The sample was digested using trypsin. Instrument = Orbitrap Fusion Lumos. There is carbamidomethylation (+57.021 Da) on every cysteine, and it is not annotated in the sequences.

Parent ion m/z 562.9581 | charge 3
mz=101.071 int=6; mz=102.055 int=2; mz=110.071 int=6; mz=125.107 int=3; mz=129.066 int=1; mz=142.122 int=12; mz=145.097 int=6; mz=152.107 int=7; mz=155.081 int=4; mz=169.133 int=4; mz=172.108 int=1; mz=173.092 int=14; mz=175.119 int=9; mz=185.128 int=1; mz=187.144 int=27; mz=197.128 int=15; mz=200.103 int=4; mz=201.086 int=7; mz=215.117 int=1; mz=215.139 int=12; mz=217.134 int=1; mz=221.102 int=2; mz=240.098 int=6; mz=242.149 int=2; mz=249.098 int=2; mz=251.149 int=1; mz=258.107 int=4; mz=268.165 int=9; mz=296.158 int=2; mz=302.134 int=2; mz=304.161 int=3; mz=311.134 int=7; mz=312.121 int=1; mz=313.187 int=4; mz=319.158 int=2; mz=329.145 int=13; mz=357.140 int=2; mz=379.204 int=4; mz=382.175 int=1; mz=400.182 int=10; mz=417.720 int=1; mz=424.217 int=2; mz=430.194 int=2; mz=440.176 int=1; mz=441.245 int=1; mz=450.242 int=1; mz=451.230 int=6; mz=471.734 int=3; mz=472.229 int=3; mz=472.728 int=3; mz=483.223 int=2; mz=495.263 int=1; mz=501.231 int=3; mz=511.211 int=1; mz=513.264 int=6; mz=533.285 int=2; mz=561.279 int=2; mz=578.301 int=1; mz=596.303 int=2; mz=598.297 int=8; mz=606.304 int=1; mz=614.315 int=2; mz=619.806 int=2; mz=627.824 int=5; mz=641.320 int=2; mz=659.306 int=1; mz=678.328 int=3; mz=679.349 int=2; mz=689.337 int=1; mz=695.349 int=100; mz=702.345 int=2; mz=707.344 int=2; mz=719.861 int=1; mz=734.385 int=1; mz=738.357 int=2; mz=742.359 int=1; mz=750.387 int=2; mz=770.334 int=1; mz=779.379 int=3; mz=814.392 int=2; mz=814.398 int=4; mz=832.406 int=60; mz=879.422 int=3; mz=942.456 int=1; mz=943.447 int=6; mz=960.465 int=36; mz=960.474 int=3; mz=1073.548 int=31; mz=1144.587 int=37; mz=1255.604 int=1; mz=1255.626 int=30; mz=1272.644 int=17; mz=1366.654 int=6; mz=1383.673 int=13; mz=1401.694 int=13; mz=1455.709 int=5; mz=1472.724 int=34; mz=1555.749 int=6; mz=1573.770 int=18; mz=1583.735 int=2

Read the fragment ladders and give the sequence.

Precursor m/z = 562.9581, charge = 3+, neutral mass = 1685.852 Da.

y ladder, read from the C-terminal end, beginning with water plus a proton (19.018):
y1 175.119: +156.101 = R
y2 304.161: +129.042 = E
y3 451.230: +147.069 = F
y4 598.297: +147.067 = F
y5 695.349: +97.052 = P
y6 832.406: +137.057 = H
y7 960.465: +128.059 = Q
y8 1073.548: +113.083 = L/I
y9 1144.587: +71.039 = A
y10 1272.644: +128.057 = Q
y11 1401.694: +129.050 = E
y12 1472.724: +71.030 = A
y13 1573.770: +101.046 = T
Mass difference, last y ion to MH+: 113.09 = L/I

b series, read from the N-terminus, starting from a proton (1.007):
b2 215.139: +214.132 = a gap that fits L/I + T (order open)
b(n) 614.315: +399.176 = an unread stretch

The peptide assignment is LTAEQALQHPFFER, for which the calculated mass is 1685.853 Da. These steps cannot tell L from I.

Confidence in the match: near certain, 99%
Assigned peaks:
y_1: 175.119
y_2: 304.161
y_3: 451.230
y_4: 598.297
y_5: 695.349
y_6: 832.406
y_7: 960.465
y_8: 1073.548
y_9: 1144.587
y_10: 1272.644
y_11: 1401.694
y_12: 1472.724
y_13: 1573.770
b_2: 215.139
b_6: 614.315
y_5-NH3: 678.328
y_6-H2O: 814.398
y_7-H2O: 942.456
y_7-NH3: 943.447
y_7-H2O^2+: 471.734
y_10-NH3: 1255.626
y_10-H2O^2+: 627.824
y_11-H2O: 1383.673
y_12-NH3: 1455.709
y_13-H2O: 1555.749
b_2-H2O: 197.128
b_3-H2O: 268.165
b_6-H2O: 596.303
a_2: 187.144
TA-CO internal: 145.097
TA-H2O internal: 155.081
QA-CO internal: 172.108
TA internal: 173.092
AL internal: 185.128
QA internal: 200.103
AE internal: 201.086
EQ-H2O internal: 240.098
LQ internal: 242.149
EQ internal: 258.107
TAE internal: 302.134
AEQ-H2O internal: 311.134
QAL internal: 313.187
AEQ internal: 329.145
AEQA internal: 400.182
TAEQ internal: 430.194
QALQ internal: 441.245
ALQH internal: 450.242
Imm-Q: 101.071
Imm-E: 102.055
Imm-H: 110.071